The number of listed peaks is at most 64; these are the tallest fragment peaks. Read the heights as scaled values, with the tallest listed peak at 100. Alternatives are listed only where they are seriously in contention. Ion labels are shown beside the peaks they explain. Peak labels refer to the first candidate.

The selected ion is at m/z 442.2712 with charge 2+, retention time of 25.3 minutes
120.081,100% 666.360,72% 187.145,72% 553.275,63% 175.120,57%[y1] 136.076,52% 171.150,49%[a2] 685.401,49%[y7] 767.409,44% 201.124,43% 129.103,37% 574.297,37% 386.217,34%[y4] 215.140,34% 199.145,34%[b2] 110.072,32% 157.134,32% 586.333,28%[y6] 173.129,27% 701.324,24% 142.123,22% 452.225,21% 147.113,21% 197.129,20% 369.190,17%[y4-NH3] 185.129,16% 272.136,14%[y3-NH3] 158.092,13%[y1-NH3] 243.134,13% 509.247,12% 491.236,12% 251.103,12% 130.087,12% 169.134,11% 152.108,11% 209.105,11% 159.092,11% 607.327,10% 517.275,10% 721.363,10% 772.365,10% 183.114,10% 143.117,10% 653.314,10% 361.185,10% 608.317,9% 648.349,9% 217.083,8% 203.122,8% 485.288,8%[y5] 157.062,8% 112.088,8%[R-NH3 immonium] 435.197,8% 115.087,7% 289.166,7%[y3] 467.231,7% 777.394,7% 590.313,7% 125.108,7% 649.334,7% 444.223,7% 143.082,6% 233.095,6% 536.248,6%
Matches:
* VVVTVPGGR (confidence 0.99)
Error: -1.0 ppm
Cleavages seen: 6 of 8
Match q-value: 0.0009
Order taken from the database: none

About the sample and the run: The protein sample was treated with trypsin for digestion. Which fragmentation method? HCD.